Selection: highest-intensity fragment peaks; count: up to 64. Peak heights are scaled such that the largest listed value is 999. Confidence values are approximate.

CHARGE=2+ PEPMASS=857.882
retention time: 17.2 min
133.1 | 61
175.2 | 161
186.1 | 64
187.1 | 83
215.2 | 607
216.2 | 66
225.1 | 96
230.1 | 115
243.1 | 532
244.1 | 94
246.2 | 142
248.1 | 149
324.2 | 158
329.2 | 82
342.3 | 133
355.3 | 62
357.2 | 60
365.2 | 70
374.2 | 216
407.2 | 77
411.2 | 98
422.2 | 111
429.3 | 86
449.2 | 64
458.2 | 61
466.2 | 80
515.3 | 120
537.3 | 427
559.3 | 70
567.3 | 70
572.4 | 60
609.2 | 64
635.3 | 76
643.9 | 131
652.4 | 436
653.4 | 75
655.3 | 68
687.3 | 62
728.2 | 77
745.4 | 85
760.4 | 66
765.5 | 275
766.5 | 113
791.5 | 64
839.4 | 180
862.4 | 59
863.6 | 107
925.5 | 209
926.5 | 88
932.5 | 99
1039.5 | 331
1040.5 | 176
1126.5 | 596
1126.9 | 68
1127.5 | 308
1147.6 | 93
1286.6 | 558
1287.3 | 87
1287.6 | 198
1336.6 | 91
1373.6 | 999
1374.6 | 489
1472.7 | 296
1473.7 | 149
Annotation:
m/z 175.2: y1
m/z 246.2: y2
m/z 374.2: y3
m/z 537.3: y4
m/z 652.4: y5
m/z 765.5: y6
m/z 925.5: y7
m/z 1039.5: y8
m/z 1126.5: y9
m/z 1286.6: y10
m/z 643.9: y10++
m/z 1373.6: y11
m/z 687.3: y11++
m/z 1472.7: y12
m/z 243.1: b2
m/z 342.3: b3
m/z 429.3: b4
m/z 357.2: y3-NH3
m/z 635.3: y5-NH3
m/z 225.1: b2-H2O
m/z 324.2: b3-H2O
m/z 411.2: b4-H2O
m/z 572.4: b5-NH3
m/z 932.5: b8-H2O
m/z 215.2: a2
m/z 653.4: y5 M+1
m/z 766.5: y6 M+1
m/z 926.5: y7 M+1
m/z 1040.5: y8 M+1
m/z 1374.6: y11 M+1
m/z 1473.7: y12 M+1
Proposed sequence: EIVSC(cam)SNC(cam)LDYQAR [0.99]
Modifications: carbamidomethylation on C5 and carbamidomethylation on C8 | Chemical formula: C69H111N21O26S2 | Calculated monoisotopic mass: 1713.7451 Da | Bonds covered: 12 of 13 | Precursor neutral mass: 1713.749 Da | Residues the ladder does not order: E1-I2

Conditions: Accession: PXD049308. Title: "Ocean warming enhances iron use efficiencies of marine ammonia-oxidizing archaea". Sample organism: Nitrosopumilus maritimus SCM1. The study asks how growth temperature and iron availability interact to shape iron requirements and iron use efficiency in the marine ammonia-oxidizing archaeon Nitrosopumilus maritimus SCM1. Cultures were grown at 23, 27 and 32 °C under low-iron (250 nM) and high-iron (1.25 µM) conditions, and whole-cell proteomes were compared. Conditions of this sample: strain: SCM1; material: whole cells; medium: trace metal clean medium with 1 mM ammonia. The peptides result from digestion with trypsin. Measured on Orbitrap Fusion. Low-resolution MS/MS; allow 0.5 m/z on fragment masses.